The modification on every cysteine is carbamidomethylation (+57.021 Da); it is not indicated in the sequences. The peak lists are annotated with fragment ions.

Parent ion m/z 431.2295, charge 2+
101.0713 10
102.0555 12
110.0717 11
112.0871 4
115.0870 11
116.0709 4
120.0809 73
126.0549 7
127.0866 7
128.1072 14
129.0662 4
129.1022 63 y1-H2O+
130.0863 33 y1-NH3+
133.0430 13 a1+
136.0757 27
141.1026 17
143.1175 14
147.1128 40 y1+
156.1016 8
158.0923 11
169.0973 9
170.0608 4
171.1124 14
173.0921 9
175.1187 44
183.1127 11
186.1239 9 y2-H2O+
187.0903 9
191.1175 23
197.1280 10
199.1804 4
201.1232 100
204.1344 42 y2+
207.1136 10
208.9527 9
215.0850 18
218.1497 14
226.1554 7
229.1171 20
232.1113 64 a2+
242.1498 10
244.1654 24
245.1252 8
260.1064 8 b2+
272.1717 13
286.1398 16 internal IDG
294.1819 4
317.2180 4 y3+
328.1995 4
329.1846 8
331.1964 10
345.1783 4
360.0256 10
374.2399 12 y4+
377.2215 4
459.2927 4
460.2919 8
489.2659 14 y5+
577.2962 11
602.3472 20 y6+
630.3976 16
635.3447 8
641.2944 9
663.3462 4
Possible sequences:
1. CVIDGIGK (very high, 99%)
PTMs: only the fixed ones
Calculated monoisotopic mass: 860.4426 Da
Protein: Enoyl reductase (ER) domain-containing protein (PHATRDRAFT_18893, B7FTU0)
Position in protein: 251-258
Order taken from the database: C1-V2

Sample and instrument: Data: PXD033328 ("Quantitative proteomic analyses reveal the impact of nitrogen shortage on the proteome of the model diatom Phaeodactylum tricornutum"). The sample under study is from Phaeodactylum tricornutum. Sample details: strain: Pt1 CCMP2561; material: cells; time: 7 days. Enzymatic digestion was performed using trypsin. Acquired on Q Exactive HF with HCD.